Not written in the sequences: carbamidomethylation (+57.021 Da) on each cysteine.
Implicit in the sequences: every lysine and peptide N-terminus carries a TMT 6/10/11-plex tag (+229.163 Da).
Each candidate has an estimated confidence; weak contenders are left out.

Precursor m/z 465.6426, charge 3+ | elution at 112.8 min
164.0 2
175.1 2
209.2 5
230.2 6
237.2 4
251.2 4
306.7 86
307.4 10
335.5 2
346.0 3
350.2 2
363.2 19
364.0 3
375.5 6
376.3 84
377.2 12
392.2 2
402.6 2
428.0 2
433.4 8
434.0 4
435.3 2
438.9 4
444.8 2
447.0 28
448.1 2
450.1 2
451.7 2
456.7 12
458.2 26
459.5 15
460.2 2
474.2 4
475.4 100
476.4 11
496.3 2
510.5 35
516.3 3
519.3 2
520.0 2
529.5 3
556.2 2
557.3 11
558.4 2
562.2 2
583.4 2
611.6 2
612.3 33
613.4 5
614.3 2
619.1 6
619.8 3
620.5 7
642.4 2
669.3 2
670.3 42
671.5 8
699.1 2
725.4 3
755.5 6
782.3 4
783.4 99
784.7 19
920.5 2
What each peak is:
376.3  y1+
475.4  y2+
612.3  y3+
306.7  y3++
725.4  y4+
363.2  y4++
458.2  b2+
557.3  b3+
670.3  b4+
783.4  b5+
920.5  b6+
510.5  b7++
459.5  precursor-H2O+++
377.2  y1+ isotope
476.4  y2+ isotope
558.4  b3+ isotope
613.4  y3+ isotope
671.5  b4+ isotope
Best match: LDVLLHVK (confidence 99%)
Theoretical neutral mass: 1393.9063 Da | Cleavages seen: 6 of 7 | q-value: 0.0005 | From protein: Flagellar associated protein (PAPYR_856, A0ABQ8USZ6) | Protein positions: 426-433 | Observed mass: 1393.906 Da

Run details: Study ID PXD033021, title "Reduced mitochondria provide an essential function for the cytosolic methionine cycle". Origin (species): Paratrimastix pyriformis. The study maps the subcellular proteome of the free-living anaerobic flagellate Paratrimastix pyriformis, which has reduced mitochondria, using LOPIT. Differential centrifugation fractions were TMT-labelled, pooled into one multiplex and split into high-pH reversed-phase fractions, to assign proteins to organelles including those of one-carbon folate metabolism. The sample: material: cells; tmt channels: differential centrifugation subcellular fractions (LOPIT). Protein digestion was performed with trypsin. Acquisition: CID on Orbitrap Fusion. Fragments were measured at unit resolution, so match them within 0.5 m/z.